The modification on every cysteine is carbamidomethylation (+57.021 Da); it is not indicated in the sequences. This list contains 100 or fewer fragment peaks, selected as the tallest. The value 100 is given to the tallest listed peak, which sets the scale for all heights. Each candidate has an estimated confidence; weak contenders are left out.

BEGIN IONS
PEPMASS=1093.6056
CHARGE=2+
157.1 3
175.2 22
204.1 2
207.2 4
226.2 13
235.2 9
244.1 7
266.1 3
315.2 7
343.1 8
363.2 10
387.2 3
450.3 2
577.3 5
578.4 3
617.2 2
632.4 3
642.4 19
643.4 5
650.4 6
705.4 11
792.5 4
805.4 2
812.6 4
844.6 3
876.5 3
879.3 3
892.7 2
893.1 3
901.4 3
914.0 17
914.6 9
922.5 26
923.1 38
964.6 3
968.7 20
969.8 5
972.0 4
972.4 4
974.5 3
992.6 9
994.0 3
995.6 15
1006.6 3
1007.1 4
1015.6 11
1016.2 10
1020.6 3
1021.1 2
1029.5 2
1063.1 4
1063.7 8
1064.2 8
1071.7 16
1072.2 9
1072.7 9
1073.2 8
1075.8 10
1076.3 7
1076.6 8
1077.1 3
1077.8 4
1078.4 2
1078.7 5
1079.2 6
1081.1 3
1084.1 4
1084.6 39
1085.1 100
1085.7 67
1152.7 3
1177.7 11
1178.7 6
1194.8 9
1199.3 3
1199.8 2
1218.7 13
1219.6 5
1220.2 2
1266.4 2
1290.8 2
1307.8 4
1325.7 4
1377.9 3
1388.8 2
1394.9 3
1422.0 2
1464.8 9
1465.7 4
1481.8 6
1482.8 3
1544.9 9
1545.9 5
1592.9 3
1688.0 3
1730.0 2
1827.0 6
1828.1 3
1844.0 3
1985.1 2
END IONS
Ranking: {"[+42.0106]-SNVPHKSSLPEGIRPGTVLR": "99%"}
Mods: acetylation on the N-terminus
Error: -0.0 ppm
Explained intensity: 48%
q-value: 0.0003
Source protein: Galectin-7 (LGALS7, P47929)
Position in protein: 2-21
Neutral mass: 2185.197 Da
Stretches of unproven order: S1-N2, P4-H5, P10-E11, G12-I13, P15-L19
Peak labels:
ion	m/z
y1-H2O	157.1
y1	175.2
b2-H2O	226.2
b2	244.1
a3	315.2
b3	343.1
b5	577.3
y6	642.4
y6 M+1	643.4
b6	705.4
b7	792.5
y17 2+	922.5
a9	964.6
y9	968.7
y9 M+1	969.8
b9-H2O	974.5
b9	992.6
b10-H2O	1071.7
p-H2O 2+	1085.1
y11-NH3	1177.7
y11-NH3 M+1	1178.7
y11	1194.8
b11	1218.7
b11 M+1	1219.6
y12-NH3	1290.8
y12	1307.8
y13-NH3	1377.9
b13	1388.8
y13	1394.9
y14-NH3	1464.8
y14-NH3 M+1	1465.7
y14	1481.8
y14 M+1	1482.8
b14	1544.9
b14 M+1	1545.9
y15-NH3	1592.9
y16-NH3	1730.0
y17-NH3	1827.0
y17-NH3 M+1	1828.1

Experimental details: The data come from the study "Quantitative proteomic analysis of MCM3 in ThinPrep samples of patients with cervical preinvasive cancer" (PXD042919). Source organism: Homo sapiens. Experimental condition: material: cervical cytology cells (ThinPrep liquid-based sample); method: Orbitrap Fusion Lumos, DDA. Proteolysis was carried out with trypsin. Fragment tolerance: 0.5 m/z.